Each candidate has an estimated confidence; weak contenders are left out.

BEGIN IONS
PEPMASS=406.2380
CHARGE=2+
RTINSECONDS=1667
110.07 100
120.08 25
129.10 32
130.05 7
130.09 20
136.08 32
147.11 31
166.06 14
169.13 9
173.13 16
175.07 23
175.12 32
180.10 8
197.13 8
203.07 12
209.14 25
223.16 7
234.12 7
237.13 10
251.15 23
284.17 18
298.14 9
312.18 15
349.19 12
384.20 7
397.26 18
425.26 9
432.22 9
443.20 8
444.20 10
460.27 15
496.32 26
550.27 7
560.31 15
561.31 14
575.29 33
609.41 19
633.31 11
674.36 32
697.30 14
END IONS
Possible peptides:
- DSLVLHK 99%
Chemical formula: C36H62N10O11 | Theoretical neutral mass: 810.4600 Da | Precursor error: +1.8 ppm | Matched intensity: 42% | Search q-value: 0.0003 | Stretches of unproven order: D1-S2
Marked peaks: immonium H = 110.07 | y1-18 = 129.10 | y1 = 147.11 | y4 = 496.32 | a2 = 175.07 | y1-17 = 130.09 | y5 = 609.41 | y2 = 284.17 | y3 = 397.26 | b2 = 203.07 | b3-18 = 298.14

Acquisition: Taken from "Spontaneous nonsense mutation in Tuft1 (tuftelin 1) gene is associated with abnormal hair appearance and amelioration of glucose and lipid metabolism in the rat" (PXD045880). Derived from Rattus norvegicus. Liver powder solubilised in 1% SDS, reduced with TCEP, alkylated with MMTS, SP4 cleanup, Lys-C/trypsin digestion, C18 desalting; 50 cm C18 nanoLC, 120 min gradient, Orbitrap Exploris 480 DDA with FAIMS (-40/-60 V). The sample: strain: BXH6 recombinant inbred; material: liver; genotype: Tuft1 nonsense mutant. Protein cleavage by trypsin. Mass spectrometer Orbitrap Exploris 480, fragmentation HCD.